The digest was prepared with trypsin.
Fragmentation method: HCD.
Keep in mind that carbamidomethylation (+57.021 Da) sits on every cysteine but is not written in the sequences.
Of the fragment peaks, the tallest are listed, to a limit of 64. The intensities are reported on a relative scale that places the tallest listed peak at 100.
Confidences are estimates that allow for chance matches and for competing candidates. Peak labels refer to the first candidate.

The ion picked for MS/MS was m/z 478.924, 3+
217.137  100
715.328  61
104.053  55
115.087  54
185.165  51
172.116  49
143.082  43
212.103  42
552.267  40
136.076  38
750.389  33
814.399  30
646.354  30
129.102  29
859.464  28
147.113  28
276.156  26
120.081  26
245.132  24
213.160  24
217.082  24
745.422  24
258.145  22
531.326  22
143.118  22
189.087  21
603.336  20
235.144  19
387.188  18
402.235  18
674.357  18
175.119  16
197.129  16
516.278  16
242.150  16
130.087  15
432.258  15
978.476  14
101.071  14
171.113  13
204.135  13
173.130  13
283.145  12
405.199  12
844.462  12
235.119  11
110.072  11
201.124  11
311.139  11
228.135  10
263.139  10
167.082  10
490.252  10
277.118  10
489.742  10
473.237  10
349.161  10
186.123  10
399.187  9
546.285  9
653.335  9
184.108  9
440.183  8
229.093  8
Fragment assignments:
  147.113 y1
  204.135 y2
  402.235 y4
  516.278 y5
  653.335 y6
  750.389 y7
  978.476 y9
  489.742 y9^2
  546.285 y10^2
  245.132 b2
  129.102 y1-H2O
  130.087 y1-NH3
  186.123 y2-H2O
  217.137 a2
  349.161 int. NPH
  104.053 immonium M
  110.072 immonium H
Proposed sequence: MLVINNPHNPTGK
Estimated probability: 98%
Modified residues: none; Formula: C62H103N19O18S; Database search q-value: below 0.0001; Measured neutral mass: 1433.750 Da; Order taken from the database: M1-L2, P10-T11